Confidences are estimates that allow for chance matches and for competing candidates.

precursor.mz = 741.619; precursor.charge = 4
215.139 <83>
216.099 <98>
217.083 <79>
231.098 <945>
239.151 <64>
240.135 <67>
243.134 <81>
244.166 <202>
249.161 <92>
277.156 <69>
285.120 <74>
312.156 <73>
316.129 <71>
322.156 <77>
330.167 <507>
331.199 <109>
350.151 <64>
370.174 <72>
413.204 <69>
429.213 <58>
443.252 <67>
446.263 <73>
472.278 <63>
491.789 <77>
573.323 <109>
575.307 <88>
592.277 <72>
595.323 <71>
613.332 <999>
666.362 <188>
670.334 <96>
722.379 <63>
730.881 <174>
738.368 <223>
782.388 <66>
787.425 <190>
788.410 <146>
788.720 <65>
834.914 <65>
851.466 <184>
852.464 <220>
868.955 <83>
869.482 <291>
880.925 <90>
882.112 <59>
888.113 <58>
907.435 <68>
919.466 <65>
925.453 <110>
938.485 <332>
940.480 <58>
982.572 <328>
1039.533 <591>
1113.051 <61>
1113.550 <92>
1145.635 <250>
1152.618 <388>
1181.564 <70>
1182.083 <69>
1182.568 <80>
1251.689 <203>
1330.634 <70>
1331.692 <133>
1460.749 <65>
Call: SSQSIVHTN(deam)GNTYLEWYLQKPGQSPK [80%] or SSQSIVHTNGN(deam)TYLEWYLQKPGQSPK [15%]
These differ only in where the modification sits.
Measured neutral mass: 2962.447 Da
Interpreted peaks, assuming the first:
  215.139 internal LE-CO
  216.099 internal SQ
  217.083 internal TN(deam)
  243.134 internal LE
  244.166 y2
  249.161 internal YL-CO
  277.156 internal YL
  285.120 b3-H2O
  316.129 internal EW
  322.156 internal WY-CO
  331.199 y3
  350.151 internal WY
  370.174 internal PGQS
  429.213 internal LEW
  491.789 y9++
  573.323 y10++
  592.277 internal YLEW
  595.323 y6-H2O
  613.332 y6
  666.362 y11++
  670.334 y17+++
  722.379 y12-NH3++
  730.881 y12++
  787.425 y13++
  851.466 y8-H2O
  852.464 y8-NH3
  868.955 y14++
  869.482 y8
  907.435 b24+++
  982.572 y9
  1113.051 y19++
  1113.550 y19++ isotope
  1145.635 y10
  1181.564 y20++
  1460.749 y12

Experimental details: The proteins underwent trypsin digestion. Fragmentation by HCD; spectra measured on Q Exactive HF.